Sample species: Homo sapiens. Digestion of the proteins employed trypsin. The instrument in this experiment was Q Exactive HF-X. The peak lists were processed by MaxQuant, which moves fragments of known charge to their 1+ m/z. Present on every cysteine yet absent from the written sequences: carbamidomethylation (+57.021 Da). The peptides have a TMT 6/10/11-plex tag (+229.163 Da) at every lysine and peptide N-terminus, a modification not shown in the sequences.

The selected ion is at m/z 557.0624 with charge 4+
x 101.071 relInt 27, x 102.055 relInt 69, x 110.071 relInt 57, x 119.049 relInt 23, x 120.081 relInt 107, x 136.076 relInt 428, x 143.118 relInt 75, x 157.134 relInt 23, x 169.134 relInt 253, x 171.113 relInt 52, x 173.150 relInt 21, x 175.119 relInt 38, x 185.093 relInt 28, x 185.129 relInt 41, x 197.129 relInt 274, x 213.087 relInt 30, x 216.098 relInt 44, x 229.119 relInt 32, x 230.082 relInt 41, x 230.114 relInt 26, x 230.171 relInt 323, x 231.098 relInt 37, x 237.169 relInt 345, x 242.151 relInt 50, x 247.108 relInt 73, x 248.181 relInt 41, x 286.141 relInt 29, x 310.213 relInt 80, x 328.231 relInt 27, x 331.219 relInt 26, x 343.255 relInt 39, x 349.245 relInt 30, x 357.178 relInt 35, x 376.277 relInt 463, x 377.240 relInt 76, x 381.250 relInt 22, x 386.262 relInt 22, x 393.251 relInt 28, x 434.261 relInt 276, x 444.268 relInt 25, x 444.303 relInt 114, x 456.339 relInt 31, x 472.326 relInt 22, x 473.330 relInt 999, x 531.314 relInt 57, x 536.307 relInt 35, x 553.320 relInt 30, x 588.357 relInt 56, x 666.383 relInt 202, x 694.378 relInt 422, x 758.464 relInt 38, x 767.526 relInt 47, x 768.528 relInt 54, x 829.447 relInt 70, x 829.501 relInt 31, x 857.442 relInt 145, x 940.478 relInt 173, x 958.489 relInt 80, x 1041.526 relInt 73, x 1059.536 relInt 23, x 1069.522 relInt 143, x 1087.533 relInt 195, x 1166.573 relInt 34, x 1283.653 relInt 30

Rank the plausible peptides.
FGPYYTEPVIAGLDPK [confident, 99%]

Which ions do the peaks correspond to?
102.055: imm E; 120.081: imm F; 136.076: imm Y; 143.118: int. GL-CO; 157.134: int. IA-CO; 169.134: int. PV-CO; 171.113: int. GL; 185.093: int. DP-CO; 185.129: int. IA; 197.129: int. PV; 213.087: int. DP; 229.119: int. LD; 230.171: whole tag; 231.098: int. TE; 237.169: y2++; 242.151: int. IAG; 286.141: int. GLD; 310.213: int. PVI; 349.245: a1; 357.178: int. AGLD; 376.277: y1; 377.240: b1; 381.250: int. PVIA; 434.261: b2; 473.330: y2; 531.314: b3; 588.357: y3; 666.383: a4; 694.378: b4; 758.464: y5; 829.447: a5; 829.501: y6; 857.442: b5; 940.478: b6-H2O; 958.489: b6; 1059.536: a7; 1069.522: b7-H2O; 1087.533: b7; 1166.573: b8-H2O; 1283.653: b9

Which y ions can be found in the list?
y1, y2, y3, y5 and y6.